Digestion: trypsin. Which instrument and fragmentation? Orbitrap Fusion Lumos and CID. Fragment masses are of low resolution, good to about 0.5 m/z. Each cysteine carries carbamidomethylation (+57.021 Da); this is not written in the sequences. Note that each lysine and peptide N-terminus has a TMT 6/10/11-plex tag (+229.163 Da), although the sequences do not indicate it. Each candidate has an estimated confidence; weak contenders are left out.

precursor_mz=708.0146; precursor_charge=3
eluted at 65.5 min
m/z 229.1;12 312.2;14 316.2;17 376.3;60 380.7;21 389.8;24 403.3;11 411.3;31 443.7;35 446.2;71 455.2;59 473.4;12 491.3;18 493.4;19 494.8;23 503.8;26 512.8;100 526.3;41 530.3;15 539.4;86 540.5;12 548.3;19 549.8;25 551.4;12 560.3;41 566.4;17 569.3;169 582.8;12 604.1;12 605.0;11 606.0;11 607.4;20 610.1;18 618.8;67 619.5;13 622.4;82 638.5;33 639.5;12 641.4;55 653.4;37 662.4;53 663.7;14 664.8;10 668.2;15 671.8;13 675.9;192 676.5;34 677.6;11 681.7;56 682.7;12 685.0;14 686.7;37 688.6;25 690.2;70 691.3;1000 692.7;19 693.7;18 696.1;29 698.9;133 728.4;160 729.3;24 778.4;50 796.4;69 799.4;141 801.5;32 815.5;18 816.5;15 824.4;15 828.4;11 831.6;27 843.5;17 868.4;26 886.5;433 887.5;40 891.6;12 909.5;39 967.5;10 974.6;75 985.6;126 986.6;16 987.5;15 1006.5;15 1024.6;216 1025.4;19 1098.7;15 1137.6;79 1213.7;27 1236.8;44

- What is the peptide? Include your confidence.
  * SSSMSSIDLVSASDDVHR	99%

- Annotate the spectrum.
  376.3  a2
411.3  y3
443.7  y8^2
512.8  b8^2
526.3  y4
549.8  y10^2
560.3  b9-H2O^2
569.3  b9^2
618.8  b10^2
622.4  b4
641.4  y5
653.4  b11-H2O^2
662.4  b11^2
691.3  b5-H2O
728.4  y6
729.3  y6 M+1
778.4  b6-H2O
796.4  b6
799.4  y7
868.4  y8-H2O
886.5  y8
887.5  y8 M+1
909.5  b7
974.6  b17^2
985.6  y9
986.6  y9 M+1
1024.6  b8
1025.4  b8 M+1
1137.6  b9
1213.7  y11
1236.8  b10